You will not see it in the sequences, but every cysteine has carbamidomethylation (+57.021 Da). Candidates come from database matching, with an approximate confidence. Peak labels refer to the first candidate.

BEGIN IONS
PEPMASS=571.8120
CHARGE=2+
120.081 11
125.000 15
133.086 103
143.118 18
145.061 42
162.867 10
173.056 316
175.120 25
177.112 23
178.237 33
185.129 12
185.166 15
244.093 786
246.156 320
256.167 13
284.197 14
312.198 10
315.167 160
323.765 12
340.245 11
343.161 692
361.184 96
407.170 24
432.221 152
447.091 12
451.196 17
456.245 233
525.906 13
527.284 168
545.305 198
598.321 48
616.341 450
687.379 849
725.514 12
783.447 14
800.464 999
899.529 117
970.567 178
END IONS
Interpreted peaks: 800.464 is y8 | 687.379 is y7 | 244.093 is b2 | 343.161 is b3 | 616.341 is y6 | 246.156 is y2 | 173.056 is b1 | 456.245 is b4 | 545.305 is y5 | 970.567 is y10 | 527.284 is b5 | 315.167 is a3 | 432.221 is y4 | 899.529 is y9 | 361.184 is y3 | 598.321 is b6 | 145.061 is a1 | 175.120 is y1 | 284.197 is internal AVL | 256.167 is internal LAA | 185.129 is internal LA
Leading candidate: [+43.0058]-EAVLAALADAR (0.90)
Elemental formula: C48H83N15O17 | Calculated mass: 1141.6091 Da | Precursor error: +0.3 ppm | Share of listed intensity explained: 94% | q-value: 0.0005 | Neutral mass: 1141.609 Da

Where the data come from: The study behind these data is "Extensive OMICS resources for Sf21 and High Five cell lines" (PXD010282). Species listed for the study: Spodoptera frugiperda and Trichoplusia ni. The sample: strain: High Five; material: cells; extract: tryptic peptides, high pH reversed-phase prefractionated; method: MaxQuant Andromeda peak list, HCD FTMS. Cleaved with trypsin. The peak lists were processed by MaxQuant, which moves fragments of known charge to their 1+ m/z.